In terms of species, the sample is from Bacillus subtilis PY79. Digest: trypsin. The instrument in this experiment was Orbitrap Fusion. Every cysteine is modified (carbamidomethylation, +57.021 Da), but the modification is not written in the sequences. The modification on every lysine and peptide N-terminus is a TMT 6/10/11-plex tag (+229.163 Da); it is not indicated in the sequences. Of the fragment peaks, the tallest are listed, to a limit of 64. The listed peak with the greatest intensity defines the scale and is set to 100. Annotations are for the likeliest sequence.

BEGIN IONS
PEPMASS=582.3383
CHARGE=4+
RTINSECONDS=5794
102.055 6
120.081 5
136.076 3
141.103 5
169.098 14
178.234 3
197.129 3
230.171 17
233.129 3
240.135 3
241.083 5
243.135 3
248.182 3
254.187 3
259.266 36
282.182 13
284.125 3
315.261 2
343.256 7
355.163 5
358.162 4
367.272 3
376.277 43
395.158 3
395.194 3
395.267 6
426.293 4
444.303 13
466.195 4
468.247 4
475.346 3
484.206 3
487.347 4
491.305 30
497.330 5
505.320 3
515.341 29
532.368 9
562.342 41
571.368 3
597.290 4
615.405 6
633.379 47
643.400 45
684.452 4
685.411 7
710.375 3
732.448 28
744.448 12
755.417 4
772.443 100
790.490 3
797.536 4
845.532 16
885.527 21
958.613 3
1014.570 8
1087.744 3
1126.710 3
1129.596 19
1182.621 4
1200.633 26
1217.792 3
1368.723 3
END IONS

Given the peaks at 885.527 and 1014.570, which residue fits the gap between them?
That is a gap of 129.043, so it matches glutamate (E) (residue mass 129.043).

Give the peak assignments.
376.28 = y1 +K | 491.31 = y2 +D | 562.34 = y3 +A | 633.38 = y4 +A | 732.45 = y5 +V | 845.53 = y6 +I | 958.61 = y7 +I | 1126.71 = y9 +PA | 343.26 = b1 +L | 444.30 = b2 +T | 515.34 = b3 +A | 643.40 = b4 +Q | 772.44 = b5 +E | 885.53 = b6 +I | 1014.57 = b7 +E | 1129.60 = b8 +D | 1200.63 = b9 +A | 1368.72 = b11 +PA | 426.29 = b2-H2O | 497.33 = b3-H2O | 755.42 = b5-NH3 | 1182.62 = b9-H2O | 315.26 = a1 | 487.35 = a3 | 615.41 = a4 | 744.45 = a5 | 141.10 = int AP-CO | 169.10 = int AP | 240.14 = int APA | 243.14 = int EI | 282.18 = int PAI | 284.13 = int DAP | 355.16 = int DAPA | 358.16 = int IED | 395.27 = int PAII | 102.06 = imm(E) | 230.17 = cleaved tag

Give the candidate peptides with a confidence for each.
* LTAQEIEDAPAIIVAADK: 0.99

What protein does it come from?
PTS system fructose-specific EIIABC component (fruA, P71012), residues 217 to 234.

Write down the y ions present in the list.
y1, y2, y3, y4, y5, y6, y7 and y9.

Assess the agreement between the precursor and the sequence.
By calculation the m/z is 582.3372, which means an error of +1.9 ppm.